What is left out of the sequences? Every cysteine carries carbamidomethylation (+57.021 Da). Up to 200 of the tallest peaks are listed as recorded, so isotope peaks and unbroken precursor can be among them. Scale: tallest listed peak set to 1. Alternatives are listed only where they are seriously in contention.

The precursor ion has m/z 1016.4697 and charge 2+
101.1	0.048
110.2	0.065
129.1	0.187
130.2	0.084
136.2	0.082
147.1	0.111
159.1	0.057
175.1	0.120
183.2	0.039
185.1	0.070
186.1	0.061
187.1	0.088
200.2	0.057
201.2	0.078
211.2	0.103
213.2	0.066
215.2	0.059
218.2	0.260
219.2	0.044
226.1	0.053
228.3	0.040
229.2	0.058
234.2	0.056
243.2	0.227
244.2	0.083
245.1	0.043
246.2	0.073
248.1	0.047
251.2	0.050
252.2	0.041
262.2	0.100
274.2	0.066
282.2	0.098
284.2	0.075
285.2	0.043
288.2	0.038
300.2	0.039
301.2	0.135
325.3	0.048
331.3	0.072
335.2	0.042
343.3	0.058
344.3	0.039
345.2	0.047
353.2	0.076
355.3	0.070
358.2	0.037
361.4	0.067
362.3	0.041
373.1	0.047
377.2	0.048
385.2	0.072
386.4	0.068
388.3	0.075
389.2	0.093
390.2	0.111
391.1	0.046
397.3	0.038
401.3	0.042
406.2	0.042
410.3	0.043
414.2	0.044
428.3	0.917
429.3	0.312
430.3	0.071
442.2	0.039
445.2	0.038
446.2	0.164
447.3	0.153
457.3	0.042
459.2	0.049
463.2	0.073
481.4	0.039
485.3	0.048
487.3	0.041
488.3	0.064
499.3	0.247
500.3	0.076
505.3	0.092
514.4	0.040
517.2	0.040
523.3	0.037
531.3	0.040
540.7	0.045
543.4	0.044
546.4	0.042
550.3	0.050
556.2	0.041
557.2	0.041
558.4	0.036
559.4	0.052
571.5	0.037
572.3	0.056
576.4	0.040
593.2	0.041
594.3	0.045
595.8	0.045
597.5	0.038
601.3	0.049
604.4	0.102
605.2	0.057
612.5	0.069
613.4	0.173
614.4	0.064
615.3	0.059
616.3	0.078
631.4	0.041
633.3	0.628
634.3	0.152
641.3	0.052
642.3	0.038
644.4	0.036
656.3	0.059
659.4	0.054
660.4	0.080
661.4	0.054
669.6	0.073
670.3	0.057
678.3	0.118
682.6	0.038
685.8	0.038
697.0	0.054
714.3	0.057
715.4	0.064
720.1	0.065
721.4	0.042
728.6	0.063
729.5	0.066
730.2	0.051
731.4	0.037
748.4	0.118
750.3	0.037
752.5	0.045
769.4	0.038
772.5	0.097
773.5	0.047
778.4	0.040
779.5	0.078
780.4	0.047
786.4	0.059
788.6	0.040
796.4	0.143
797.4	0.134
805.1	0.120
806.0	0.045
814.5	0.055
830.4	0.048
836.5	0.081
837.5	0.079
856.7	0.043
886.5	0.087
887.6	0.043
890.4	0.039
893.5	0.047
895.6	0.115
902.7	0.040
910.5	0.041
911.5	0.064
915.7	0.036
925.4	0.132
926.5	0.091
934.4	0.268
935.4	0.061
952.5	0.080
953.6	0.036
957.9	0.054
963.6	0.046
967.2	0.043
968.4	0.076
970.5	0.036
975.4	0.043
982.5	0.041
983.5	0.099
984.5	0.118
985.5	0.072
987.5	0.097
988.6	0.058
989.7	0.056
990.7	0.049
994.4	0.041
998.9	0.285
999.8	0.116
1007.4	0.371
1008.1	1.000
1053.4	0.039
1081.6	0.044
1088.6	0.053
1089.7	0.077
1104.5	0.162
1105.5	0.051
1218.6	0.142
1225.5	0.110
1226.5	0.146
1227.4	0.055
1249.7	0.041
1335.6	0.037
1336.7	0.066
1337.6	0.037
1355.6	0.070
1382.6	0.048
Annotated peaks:
* 633.3 = y5
* 1007.4 = precursor-H2O^2
* 934.4 = y7
* 243.2 = b2
* 446.2 = b4-NH3
* 1104.5 = y9
* 447.3 = y4
* 634.3 = y5 isotope
* 796.4 = b7-H2O
* 1218.6 = y10
* 805.1 = y14-H2O^2
* 175.1 = y1
* 748.4 = y6
* 678.3 = y11^2
* 895.6 = y15^2
* 390.2 = y3
* 262.2 = y2
* 389.2 = b3-NH3
* 136.2 = immonium Y
* 660.4 = b6-NH3
* 952.5 = y16^2
* 616.3 = y5-NH3
* 463.2 = b4
* 1355.6 = y11
* 110.2 = immonium H
* 911.5 = b8-NH3
* 935.4 = y7 isotope
* 786.4 = a7
* 215.2 = a2
* 159.1 = immonium W
* 814.5 = b7
* 659.4 = b6-H2O
* 226.1 = b2-NH3
* 1105.5 = y9 isotope
* 101.1 = a1
* 406.2 = b3
* 910.5 = b8-H2O
* 445.2 = b4-H2O
First choice: QNYGLTHNGIWDWGQSR
Chance of being right: 0.99
Modified residues: none | Formula: C90H126N28O27 | Calculated mass: 2030.9347 Da | Bond coverage: 14 of 16 | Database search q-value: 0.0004

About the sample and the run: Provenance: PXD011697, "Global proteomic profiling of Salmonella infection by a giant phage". Sample conditions: organism: Salmonella enterica serovar Typhimurium; material: cells; medium: M9CA medium with glucose. The digestion used trypsin. Which instrument? Orbitrap Fusion Lumos. Fragment masses are of low resolution, good to about 0.5 m/z.